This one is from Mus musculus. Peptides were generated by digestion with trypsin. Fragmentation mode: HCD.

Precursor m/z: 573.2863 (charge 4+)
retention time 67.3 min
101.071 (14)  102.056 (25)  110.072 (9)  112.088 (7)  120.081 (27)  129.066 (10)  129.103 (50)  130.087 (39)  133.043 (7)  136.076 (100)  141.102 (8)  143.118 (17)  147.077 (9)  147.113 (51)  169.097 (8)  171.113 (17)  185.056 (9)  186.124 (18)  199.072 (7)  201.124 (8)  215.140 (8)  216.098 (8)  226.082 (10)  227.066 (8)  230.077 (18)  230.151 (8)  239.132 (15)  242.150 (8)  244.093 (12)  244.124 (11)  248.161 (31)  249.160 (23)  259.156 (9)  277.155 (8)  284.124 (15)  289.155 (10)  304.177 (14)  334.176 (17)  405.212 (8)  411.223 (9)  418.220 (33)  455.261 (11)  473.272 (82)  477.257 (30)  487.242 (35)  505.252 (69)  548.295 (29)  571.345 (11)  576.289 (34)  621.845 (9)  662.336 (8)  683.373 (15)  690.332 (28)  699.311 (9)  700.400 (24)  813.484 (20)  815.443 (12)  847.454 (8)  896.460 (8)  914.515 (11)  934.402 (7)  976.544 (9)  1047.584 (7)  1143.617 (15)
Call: RFNSANEDNVTQVRTFYTK
Chance of being right: 0.99
Molecular formula: C99H152N30O33
Precursor mass error: +1.0 ppm
Intensity explained: 63%
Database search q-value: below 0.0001
Source protein: Catalase (Cat, P24270)
Protein positions: 431-449
Residues whose order the peaks leave open: R1-F2, E7-D8, T11-Q12, R14-F16
Ion assignments: {"imm Y": 136.076, "b4": 505.252, "y1": 147.113, "y1-H2O": 129.103, "y1-NH3": 130.087, "b4-H2O": 487.242, "b5": 576.289, "b3": 418.220, "y2": 248.161, "a4": 477.257, "a5": 548.295, "b6": 690.332, "imm F": 120.081, "imm E": 102.056, "int(DN)": 230.077, "y9": 1143.617, "b2": 304.177, "imm Q": 101.071, "int(NE)": 244.093, "y6": 815.443, "y7": 914.515, "b4-H2O++": 244.124, "int(NE-H2O)": 226.082, "y10++": 621.845, "y3": 411.223, "a6": 662.336, "int(NE-CO)": 216.098, "int(VT)": 201.124, "y2-H2O": 230.151, "b8": 934.402, "imm R-NH3": 112.088}
Likely interfering peptide: VAYLQVPGTAK/2 at m/z 573.83, with b2 171.113, b3 334.176, y5 473.272, y7 700.400, y8 813.484, y9 976.544, y10 1047.584